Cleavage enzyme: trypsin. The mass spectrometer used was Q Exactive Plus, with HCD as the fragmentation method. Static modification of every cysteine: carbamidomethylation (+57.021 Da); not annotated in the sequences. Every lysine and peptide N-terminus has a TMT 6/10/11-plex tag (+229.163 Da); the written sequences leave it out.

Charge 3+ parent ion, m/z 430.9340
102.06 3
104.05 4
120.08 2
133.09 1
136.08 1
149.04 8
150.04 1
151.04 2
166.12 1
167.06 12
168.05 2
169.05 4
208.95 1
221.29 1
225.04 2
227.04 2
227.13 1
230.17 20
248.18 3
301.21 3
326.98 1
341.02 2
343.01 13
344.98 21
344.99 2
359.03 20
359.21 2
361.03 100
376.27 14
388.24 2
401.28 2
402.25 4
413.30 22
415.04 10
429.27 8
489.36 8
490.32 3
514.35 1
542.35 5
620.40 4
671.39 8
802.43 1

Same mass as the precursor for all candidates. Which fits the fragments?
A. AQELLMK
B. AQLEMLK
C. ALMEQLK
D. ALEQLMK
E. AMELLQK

Candidate B: AQLEMLK. Counting the matched b and y ions gives 5 for A, 8 for B, 4 for C, 4 for D and 2 for E.

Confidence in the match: 99%
Explained peaks: 230.17 intact tag, 376.27 y1, 671.39 b4, 489.36 y2, 429.27 b2, 542.35 b3, 620.40 y3, 104.05 M immonium, 301.21 b1, 102.06 E immonium, 514.35 a3, 802.43 b5